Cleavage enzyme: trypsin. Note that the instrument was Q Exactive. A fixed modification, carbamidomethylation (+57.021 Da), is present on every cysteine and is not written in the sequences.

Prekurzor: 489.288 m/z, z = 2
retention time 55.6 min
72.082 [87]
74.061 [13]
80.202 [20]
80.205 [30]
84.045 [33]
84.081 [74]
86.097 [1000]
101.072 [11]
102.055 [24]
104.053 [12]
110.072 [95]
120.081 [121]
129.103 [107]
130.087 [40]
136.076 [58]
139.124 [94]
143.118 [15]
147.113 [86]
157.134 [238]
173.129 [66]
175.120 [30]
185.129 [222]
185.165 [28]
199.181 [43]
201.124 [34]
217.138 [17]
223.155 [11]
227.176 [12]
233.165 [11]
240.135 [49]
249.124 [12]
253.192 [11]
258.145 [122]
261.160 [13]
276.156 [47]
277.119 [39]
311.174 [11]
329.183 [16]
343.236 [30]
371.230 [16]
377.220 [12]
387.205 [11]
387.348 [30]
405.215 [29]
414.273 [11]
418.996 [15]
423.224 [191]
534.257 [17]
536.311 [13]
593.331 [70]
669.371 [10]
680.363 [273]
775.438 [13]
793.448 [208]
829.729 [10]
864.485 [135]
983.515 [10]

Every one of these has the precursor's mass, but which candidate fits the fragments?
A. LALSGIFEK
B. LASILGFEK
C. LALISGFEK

A, namely LALSGIFEK.

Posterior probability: 0.99
Matched peaks:
mz,ion
86.097,immonium L/I
680.363,y(6)
157.134,a(2)
185.129,b(2)
793.448,y(7)
423.224,y(3)
864.485,y(8)
258.145,y(2)-H2O
120.081,immonium F
129.103,y(1)-H2O
147.113,y(1)
84.081,immonium K-NH3
593.331,y(5)
173.129,internal LS-CO
276.156,y(2)
130.087,y(1)-NH3
277.119,internal FE
201.124,internal LS
84.045,immonium E-H2O
405.215,y(3)-H2O
102.055,immonium E
371.230,internal LSGI
329.183,internal ALSG
775.438,y(7)-H2O
261.160,internal IF
536.311,y(4)
249.124,internal FE-CO
233.165,internal IF-CO